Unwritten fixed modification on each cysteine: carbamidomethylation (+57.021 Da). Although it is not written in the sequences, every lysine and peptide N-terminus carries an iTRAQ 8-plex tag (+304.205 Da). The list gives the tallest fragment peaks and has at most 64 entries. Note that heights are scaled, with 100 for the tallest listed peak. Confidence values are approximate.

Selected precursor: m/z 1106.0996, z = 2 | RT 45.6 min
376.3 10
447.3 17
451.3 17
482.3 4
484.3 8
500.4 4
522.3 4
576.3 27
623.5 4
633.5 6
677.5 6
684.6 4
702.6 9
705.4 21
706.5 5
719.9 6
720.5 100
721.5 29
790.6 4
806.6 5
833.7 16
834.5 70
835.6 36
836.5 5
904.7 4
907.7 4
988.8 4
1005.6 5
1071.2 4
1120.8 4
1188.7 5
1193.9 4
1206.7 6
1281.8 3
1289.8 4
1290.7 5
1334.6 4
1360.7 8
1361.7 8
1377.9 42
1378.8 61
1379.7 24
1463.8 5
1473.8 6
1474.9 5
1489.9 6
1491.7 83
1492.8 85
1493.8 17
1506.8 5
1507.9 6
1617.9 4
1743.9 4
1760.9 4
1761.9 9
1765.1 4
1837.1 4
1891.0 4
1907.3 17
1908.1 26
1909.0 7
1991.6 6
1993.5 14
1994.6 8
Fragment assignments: y(1) +K = 451.3 | y(2) +A = 522.3 | y(3) +T = 623.5 | y(4) +P = 720.5 | y(5) +I = 833.7 | y(6) +A = 904.7 | y(7) +T = 1005.6 | y(9) +TS = 1193.9 | y(11) +PS = 1377.9 | y(12) +E = 1506.8 | b(1) +A = 376.3 | b(2) +A = 447.3 | b(3) +E = 576.3 | b(4) +E = 705.4 | b(5) +E = 834.5 | b(9) = 1206.7 | b(11) +TA = 1378.8 | b(12) +I = 1491.7 | b(15) +PTA = 1760.9 | y(4)-H2O = 702.6 | y(12)-NH3 = 1489.9 | y(13)-H2O = 1617.9 | b(9)-H2O = 1188.7 | b(10)-H2O = 1289.8 | b(11)-H2O = 1360.7 | b(12)-H2O = 1473.8 | b(15)-NH3 = 1743.9 | a(4) = 677.5 | a(12) = 1463.8 | b(4) M+1 = 706.5 | y(4) M+1 = 721.5 | b(5) M+1 = 835.6 | b(11) M+1 = 1379.7 | b(12)-H2O M+1 = 1474.9 | b(12) M+1 = 1492.8
Assignment: AAEEEPSTSTAIPTAK [99%]
Modifications: only the fixed ones | Theoretical neutral mass: 2210.1892 Da | Error: -2.0 ppm | Intensity explained: 78% | Cleavages seen: 13 of 15 | Order taken from the database: P6-S7, T8-S9

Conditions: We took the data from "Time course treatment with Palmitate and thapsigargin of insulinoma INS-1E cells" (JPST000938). The sample comes from Rattus rattus. Conditions of this sample: material: INS-1E insulinoma cells; strain: INS-1E. Proteolysis: trypsin. Precursors were fragmented using CID; instrument: LTQ Orbitrap Velos. The fragment scans are low resolution (about ±0.5 m/z).